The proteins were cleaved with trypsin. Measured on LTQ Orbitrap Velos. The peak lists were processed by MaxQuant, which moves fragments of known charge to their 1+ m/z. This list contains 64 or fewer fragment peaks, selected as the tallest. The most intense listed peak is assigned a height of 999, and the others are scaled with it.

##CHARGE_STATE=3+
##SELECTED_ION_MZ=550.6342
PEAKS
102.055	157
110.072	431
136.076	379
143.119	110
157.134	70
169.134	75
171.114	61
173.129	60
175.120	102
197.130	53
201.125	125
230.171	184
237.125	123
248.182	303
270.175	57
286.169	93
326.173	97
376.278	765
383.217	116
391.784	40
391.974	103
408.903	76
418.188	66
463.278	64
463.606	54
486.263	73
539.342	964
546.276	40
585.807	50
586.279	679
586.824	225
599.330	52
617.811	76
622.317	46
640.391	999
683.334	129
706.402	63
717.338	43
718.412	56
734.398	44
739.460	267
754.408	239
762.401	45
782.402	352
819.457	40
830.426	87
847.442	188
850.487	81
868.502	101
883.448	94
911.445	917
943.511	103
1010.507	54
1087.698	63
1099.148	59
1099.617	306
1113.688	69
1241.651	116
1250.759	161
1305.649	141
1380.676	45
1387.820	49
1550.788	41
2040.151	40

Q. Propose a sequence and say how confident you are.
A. M(+15.99)NRPAPVEVTYK(+229.16) (98%)

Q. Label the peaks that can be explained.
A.
102.055,Imm-E
136.076,Imm-Y
169.134,internal-PV-28
173.129,internal-VT-28
197.130,internal-PV
201.125,internal-VT
230.171,cleaved tag
270.175,y2^2
326.173,internal-PVE
376.278,y1
418.188,b3
539.342,y2
586.279,b5
640.391,y3
683.334,b6
739.460,y4
754.408,a7
782.402,b7
847.442,b8-64
850.487,y5-18
868.502,y5
883.448,a8
911.445,b8
1010.507,b9